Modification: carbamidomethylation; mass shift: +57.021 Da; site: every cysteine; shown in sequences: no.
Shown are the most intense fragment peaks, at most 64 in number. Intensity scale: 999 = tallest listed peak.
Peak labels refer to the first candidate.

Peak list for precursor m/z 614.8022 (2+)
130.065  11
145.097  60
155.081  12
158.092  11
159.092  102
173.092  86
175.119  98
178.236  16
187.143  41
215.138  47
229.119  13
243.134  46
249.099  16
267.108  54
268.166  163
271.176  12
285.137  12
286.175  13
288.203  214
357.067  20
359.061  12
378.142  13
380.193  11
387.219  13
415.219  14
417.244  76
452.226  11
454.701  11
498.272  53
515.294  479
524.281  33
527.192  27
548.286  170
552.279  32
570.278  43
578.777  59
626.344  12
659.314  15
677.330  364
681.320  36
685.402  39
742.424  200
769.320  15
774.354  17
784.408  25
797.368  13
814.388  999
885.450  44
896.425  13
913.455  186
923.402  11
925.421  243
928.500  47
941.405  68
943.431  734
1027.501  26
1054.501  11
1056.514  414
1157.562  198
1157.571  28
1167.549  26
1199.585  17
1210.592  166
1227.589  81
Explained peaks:
- 175.119: y_1
- 288.203: y_2
- 417.244: y_3
- 548.286: y_4
- 677.330: y_5
- 814.388: y_6
- 943.431: y_7
- 1056.514: y_8
- 1157.562: y_9
- 173.092: b_2
- 286.175: b_3
- 415.219: b_4
- 552.279: b_5
- 681.320: b_6
- 941.405: b_8
- 158.092: y_1-NH3
- 271.176: y_2-NH3
- 659.314: y_5-H2O
- 797.368: y_6-NH3
- 925.421: y_7-H2O
- 570.278: y_9-H2O^2+
- 155.081: b_2-H2O
- 268.166: b_3-H2O
- 923.402: b_8-H2O
- 145.097: a_2
- 524.281: a_5
- 187.143: internal TI-CO
- 215.138: internal TI
- 243.134: internal IE
- 249.099: internal EH-H2O
- 267.108: internal EH
- 380.193: internal IEH
- 527.192: internal EHEM
Top candidate: ATIEHEMELR
Assignment confidence: firm
Alternatives: nothing close
PTMs: none | Calculated mass: 1227.5918 Da | Intensity explained: 71% | Bond coverage: 9 of 9 | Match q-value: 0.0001 | Residues whose order the peaks leave open: none

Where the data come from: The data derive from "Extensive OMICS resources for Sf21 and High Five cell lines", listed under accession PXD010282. The study covers Spodoptera frugiperda and Trichoplusia ni. Recorded for this sample: strain: High Five; material: cells; extract: tryptic peptides, high pH reversed-phase prefractionated; method: MaxQuant Andromeda peak list, HCD FTMS. The digesting enzyme was trypsin. The software merged each recognised isotope cluster into one peak at charge 1.